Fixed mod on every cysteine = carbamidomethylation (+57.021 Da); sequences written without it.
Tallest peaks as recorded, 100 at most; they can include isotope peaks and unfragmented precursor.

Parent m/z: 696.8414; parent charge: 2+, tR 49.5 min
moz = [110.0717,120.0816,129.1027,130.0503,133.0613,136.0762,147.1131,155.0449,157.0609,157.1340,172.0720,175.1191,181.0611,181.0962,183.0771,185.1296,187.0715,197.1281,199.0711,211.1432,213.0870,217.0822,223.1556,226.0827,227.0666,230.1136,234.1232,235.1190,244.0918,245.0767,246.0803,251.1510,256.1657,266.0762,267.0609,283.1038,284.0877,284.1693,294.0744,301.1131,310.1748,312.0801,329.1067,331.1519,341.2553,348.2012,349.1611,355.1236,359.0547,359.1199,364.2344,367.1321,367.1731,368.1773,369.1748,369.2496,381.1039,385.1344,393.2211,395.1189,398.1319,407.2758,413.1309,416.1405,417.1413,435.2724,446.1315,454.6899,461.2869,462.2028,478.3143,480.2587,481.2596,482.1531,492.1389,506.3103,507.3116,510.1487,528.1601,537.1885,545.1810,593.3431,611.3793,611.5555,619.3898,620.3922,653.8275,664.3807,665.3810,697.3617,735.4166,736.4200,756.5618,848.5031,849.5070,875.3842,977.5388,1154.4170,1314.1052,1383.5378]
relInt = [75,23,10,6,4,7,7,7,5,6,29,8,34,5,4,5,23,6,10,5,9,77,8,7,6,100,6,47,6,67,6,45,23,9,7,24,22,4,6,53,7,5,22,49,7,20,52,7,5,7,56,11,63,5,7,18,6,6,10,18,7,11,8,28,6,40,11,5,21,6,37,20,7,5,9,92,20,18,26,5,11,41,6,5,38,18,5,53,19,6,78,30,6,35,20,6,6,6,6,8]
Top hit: DENGEIAAIIHPN, probability 99%
Mods: none | Formula: C59H93N17O22 | Intensity explained: 56% | Backbone bonds with an ion: 11 of 12 | From protein: Aspartoacylase (ASPA, P45381) | Protein positions: 234-246 | Observed mass: 1391.668 Da | Order not shown by the fragments: D1-E2
Annotated peaks: 230.1136 y2; 735.4166 y7; 217.0822 a2; 110.0717 immonium H; 245.0767 b2; 367.1731 y3; 364.2344 int IIH; 664.3807 y6; 301.1131 int ENG; 349.1611 y3-H2O; 593.3431 y5; 435.2724 int AIIH; 848.5031 y8; 736.4200 y7 13C; 416.1405 b4; 528.1601 b5-NH3; 283.1038 int ENG-H2O; 256.1657 int IAA; 461.2869 int IIHP; 348.2012 int IHP; 480.2587 y4; 849.5070 y8 13C; 665.3810 y6 13C; 369.2496 int IAAI; 545.1810 b5; 213.0870 y2-NH3; 398.1319 b4-H2O; 359.1199 b3; 481.2596 y4 13C; 977.5388 y9; 417.1413 b4 13C; 246.0803 b2 13C; 227.0666 b2-H2O; 368.1773 y3 13C; 133.0613 y1

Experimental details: Derived from Homo sapiens. Ions fragmented via HCD.